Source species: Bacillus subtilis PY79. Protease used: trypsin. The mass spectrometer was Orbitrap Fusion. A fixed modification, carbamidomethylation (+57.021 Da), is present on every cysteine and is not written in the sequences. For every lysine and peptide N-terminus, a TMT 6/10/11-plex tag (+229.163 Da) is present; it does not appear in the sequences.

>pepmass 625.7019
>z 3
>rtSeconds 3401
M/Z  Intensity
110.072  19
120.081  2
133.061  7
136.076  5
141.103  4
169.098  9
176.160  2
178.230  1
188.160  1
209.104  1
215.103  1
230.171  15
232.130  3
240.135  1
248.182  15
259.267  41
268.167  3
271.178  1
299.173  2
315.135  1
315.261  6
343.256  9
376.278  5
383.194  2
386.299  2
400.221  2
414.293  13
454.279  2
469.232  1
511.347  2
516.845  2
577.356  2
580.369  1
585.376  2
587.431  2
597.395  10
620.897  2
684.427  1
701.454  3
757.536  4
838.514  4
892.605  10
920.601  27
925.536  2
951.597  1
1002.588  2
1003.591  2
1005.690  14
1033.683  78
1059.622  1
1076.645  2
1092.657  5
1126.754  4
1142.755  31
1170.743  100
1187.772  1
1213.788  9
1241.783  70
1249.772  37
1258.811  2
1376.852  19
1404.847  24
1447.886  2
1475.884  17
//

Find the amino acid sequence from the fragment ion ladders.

Precursor m/z = 625.7019, charge = 3+, neutral mass = 1874.084 Da.

y ladder, read from the C-terminal end, beginning with water plus a proton (19.018):
y1 133.061: +114.043 = N
y2 232.130: +99.069 = V
y4 400.221: +168.091 = tentatively A + P, order unknown
What is left from the last y ion to MH+: 1474.87 = a gap that this step does not resolve

b ions, from the N-terminus, starting at a proton (1.007):
b1 587.431: +586.424 = K(+229.16) with the terminal +229.16
b3 757.536: +170.105 = tentatively A + V, or G + L/I, order unknown
b4 920.601: +163.065 = Y
b5 1033.683: +113.082 = L/I
b6 1170.743: +137.060 = H
b7 1241.783: +71.040 = A
b8 1404.847: +163.064 = Y
b9 1475.884: +71.037 = A

Together the steps give K[170.105]YLHAYA[168.091]VN, with each open stretch written as its mass. Leu and Ile weigh the same, so both are written L.

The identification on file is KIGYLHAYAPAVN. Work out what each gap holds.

- IG: calculated 170.106, observed 170.105
- PA: calculated 168.090, observed 168.091
Calculated mass 1874.082 Da; observed 1874.084 Da.

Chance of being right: 99%
Annotation: {"b6": 1170.74, "b5": 1033.68, "b7": 1241.78, "a6": 1142.76, "b4": 920.60, "b8": 1404.85, "immonium H": 110.07, "a8": 1376.85, "b9": 1475.88, "whole tag": 230.17, "a5": 1005.69, "a4": 892.61, "int AP": 169.10, "a7": 1213.79, "y1": 133.06, "immonium Y": 136.08, "b3": 757.54, "int AP-CO": 141.10, "y2": 232.13, "int PAV": 268.17, "y4": 400.22, "b1": 587.43, "y4-NH3": 383.19, "a9": 1447.89, "int APA": 240.14, "int HA": 209.10, "y2-NH3": 215.10}